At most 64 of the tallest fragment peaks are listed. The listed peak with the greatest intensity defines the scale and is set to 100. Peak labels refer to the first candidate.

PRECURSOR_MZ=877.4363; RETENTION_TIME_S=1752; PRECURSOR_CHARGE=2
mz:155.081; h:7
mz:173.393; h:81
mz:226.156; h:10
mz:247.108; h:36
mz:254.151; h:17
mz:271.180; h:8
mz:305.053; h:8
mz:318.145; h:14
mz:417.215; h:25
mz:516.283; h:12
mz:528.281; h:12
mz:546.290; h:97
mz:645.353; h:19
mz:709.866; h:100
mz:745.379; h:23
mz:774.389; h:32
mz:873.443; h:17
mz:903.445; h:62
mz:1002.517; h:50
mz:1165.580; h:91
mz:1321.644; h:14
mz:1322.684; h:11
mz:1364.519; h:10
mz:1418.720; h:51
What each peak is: 546.290 is y5, 645.353 is y6 +V, 774.389 is y7 +E, 903.445 is y8 +E, 1002.517 is y9 +V, 1165.580 is y10 +Y, 1321.644 is y12 +GV, 1418.720 is y13 +P, 709.866 is y13++, 745.379 is y14++ +A, 528.281 is y5-H2O, 247.108 is b2-H2O, 318.145 is b3-H2O, 155.081 is internal PG, 254.151 is internal PGV, 417.215 is internal PGVY, 516.283 is internal PGVYV
Match: YTAPGVYVEEVPSSQK
Estimated confidence: 0.99
Mods: none; Calculated mass: 1752.8570 Da; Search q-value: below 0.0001; Neutral mass: 1752.858 Da; Order not fixed by the main ion series: Y1-T2, G5-V6, P12-K16

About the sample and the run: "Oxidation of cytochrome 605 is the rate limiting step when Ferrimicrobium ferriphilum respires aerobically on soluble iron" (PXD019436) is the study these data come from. The sample under study is from Ferrimicrobium acidiphilum DSM 19497. The sample: run type: fraction series; strain: DSM 19497; material: cells; fraction: basic reverse phase fraction 06. Enzyme: trypsin. Run on Orbitrap Fusion, fragmented with HCD.